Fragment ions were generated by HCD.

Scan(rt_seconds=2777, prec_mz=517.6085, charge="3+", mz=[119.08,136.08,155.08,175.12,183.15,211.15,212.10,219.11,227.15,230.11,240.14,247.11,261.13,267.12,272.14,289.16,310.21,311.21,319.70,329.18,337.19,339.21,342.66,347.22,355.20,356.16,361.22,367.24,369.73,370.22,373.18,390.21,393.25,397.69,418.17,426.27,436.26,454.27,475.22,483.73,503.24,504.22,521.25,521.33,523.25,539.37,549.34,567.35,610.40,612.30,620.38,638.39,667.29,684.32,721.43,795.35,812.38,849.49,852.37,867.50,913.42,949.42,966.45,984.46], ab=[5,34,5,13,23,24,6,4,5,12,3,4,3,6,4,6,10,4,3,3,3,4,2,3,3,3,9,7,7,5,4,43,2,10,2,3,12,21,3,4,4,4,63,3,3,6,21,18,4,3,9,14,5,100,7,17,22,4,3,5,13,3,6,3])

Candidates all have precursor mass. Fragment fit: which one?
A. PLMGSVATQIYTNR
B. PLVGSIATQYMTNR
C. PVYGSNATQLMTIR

B

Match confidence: confident, 99%
Peak annotations: 684.32 is y5 | 521.25 is y4 | 390.21 is y3 | 136.08 is imm(Y) | 211.15 is b2 | 183.15 is a2 | 812.38 is y6 | 454.27 is b5 | 549.34 is b6-H2O | 567.35 is b6 | 795.35 is y6-NH3 | 638.39 is b7 | 913.42 is y7 | 175.12 is y1 | 230.11 is internal TQ | 436.26 is b5-H2O | 310.21 is b3 | 397.69 is y6-H2O^2 | 620.38 is b7-H2O | 721.43 is b8-H2O | 367.24 is b4 | 966.45 is y8-H2O | 289.16 is y2 | 212.10 is internal TQ-H2O | 667.29 is y5-NH3 | 867.50 is b9 | 272.14 is y2-NH3 | 373.18 is y3-NH3 | 483.73 is y8-H2O^2 | 610.40 is a7 | 503.24 is y4-H2O | 504.22 is y4-NH3 | 849.49 is b9-H2O | 261.13 is y4^2 | 984.46 is y8 | 426.27 is a5 | 329.18 is internal GSIA | 612.30 is y11-H2O^2 | 342.66 is y5^2